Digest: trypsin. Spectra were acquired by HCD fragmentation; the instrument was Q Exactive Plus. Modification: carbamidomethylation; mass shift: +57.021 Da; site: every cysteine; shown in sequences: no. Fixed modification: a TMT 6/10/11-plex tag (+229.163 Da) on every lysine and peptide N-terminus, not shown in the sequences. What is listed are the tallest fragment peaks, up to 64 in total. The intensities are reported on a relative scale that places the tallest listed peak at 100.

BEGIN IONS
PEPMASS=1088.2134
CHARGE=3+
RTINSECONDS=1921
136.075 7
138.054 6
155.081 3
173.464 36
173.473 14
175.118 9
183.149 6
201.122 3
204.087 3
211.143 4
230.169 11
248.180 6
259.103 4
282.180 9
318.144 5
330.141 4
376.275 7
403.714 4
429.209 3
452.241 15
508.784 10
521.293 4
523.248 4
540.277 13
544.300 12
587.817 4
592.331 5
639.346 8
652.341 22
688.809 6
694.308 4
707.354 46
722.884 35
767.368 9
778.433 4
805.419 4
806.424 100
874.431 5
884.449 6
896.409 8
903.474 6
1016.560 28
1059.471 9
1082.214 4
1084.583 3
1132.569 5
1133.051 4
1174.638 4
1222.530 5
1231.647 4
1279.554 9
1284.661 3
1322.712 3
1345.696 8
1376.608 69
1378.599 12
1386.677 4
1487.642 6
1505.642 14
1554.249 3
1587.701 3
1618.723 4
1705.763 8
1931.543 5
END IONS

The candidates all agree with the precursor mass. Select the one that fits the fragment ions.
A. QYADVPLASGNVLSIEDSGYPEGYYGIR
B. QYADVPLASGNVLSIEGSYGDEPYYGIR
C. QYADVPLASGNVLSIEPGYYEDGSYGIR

Which one? C, QYADVPLASGNVLSIEPGYYEDGSYGIR. Counting the matched b and y ions gives 16 for A, 15 for B and 21 for C.

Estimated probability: 90%
Peak identities:
- b(5), 806.42
- y(12), 1376.61
- b(4), 707.35
- b(7), 1016.56
- y(6), 652.34
- y(13), 1505.64
- internal PLASGN, 540.28
- tag ion, 230.17
- y(1), 175.12
- y(7), 767.37
- internal PLA, 282.18
- y(9), 1059.47
- y(11), 1279.55
- y(15), 1705.76
- b(11), 1345.70
- y(8), 896.41
- Imm-Y, 136.08
- b(6), 903.47
- y(13)-H2O, 1487.64
- y(12)++, 688.81
- internal PL-CO, 183.15
- b(3), 592.33
- y(10), 1222.53
- internal PGY, 318.14
- b(9), 1174.64
- b(10), 1231.65
- internal SGN, 259.10
- b(2), 521.29
- internal ASGN, 330.14
- parent-H2O+++, 1082.21
- a(5), 778.43
- y(14), 1618.72
- internal PL, 211.14
- internal LS, 201.12
- internal PG, 155.08